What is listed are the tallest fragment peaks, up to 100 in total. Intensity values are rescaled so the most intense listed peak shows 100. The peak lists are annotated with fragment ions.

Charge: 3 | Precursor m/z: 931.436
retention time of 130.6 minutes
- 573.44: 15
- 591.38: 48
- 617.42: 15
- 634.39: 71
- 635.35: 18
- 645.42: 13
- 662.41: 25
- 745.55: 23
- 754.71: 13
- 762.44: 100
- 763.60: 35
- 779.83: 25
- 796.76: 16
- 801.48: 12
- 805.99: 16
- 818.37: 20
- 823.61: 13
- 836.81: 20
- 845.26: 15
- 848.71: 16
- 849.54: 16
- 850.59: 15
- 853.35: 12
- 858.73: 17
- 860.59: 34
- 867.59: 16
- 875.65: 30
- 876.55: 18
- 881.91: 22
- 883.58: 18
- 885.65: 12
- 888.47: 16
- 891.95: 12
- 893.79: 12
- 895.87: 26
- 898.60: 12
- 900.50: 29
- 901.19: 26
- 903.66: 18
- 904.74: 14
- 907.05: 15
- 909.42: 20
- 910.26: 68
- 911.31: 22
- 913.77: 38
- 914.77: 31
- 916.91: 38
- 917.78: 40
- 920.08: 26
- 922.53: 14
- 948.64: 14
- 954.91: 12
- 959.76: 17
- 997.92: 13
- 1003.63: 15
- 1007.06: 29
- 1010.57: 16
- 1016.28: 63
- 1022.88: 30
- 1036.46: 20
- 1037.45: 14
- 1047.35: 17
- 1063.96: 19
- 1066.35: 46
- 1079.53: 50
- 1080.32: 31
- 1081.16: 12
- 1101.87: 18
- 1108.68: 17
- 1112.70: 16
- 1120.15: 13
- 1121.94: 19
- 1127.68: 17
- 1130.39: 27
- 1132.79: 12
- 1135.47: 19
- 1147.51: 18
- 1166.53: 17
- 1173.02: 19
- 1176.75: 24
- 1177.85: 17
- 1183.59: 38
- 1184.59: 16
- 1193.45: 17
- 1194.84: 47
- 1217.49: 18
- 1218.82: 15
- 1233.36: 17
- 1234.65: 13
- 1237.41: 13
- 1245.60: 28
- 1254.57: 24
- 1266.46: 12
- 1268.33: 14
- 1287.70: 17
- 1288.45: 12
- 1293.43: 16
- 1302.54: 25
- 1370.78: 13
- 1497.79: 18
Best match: unknown
Precursor neutral mass: 2791.286 Da

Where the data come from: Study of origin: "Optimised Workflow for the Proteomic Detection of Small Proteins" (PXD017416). Species: Bacillus subtilis subsp. subtilis str. 168. Sample conditions: strain: 168 trp+; material: cells; extract: Lys-C digest; method: LTQ Orbitrap Elite, CID. Which fragmentation method? CID. Fragments were measured at unit resolution, so match them within 0.5 m/z.